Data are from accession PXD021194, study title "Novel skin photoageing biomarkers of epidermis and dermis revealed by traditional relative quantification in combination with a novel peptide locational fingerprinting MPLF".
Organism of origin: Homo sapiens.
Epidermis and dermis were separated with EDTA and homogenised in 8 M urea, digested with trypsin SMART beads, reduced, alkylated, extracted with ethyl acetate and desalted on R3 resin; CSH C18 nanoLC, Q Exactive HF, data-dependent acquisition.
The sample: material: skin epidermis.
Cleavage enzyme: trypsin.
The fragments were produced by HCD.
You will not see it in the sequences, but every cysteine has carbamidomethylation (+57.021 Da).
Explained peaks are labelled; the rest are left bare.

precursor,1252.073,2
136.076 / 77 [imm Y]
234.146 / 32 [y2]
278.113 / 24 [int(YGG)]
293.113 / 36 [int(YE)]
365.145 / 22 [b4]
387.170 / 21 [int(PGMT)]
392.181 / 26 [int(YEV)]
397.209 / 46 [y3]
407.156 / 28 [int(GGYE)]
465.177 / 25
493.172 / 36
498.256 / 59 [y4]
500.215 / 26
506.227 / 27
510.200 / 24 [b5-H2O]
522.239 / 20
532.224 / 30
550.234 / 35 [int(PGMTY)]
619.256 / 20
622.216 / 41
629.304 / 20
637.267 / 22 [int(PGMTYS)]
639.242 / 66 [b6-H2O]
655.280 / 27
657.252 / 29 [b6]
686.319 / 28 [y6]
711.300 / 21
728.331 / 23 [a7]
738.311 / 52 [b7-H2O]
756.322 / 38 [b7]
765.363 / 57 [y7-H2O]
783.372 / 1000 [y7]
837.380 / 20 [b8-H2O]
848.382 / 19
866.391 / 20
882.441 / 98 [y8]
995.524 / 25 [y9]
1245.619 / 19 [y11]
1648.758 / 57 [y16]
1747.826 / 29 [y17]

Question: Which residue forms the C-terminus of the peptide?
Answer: The residue is lysine (K).

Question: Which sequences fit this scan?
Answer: SYGGYEVVGGSSDSYLVPGMTYSK (confident, 99%)

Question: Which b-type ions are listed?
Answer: b4, b6 and b7.

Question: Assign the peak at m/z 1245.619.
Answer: The ion y11 gives the peak at m/z 1245.619; it corresponds to the last 11 residues (SYLVPGMTYSK), charge 1+.

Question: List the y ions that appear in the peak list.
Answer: y2, y3, y4, y6, y7, y8, y9, y11, y16 and y17.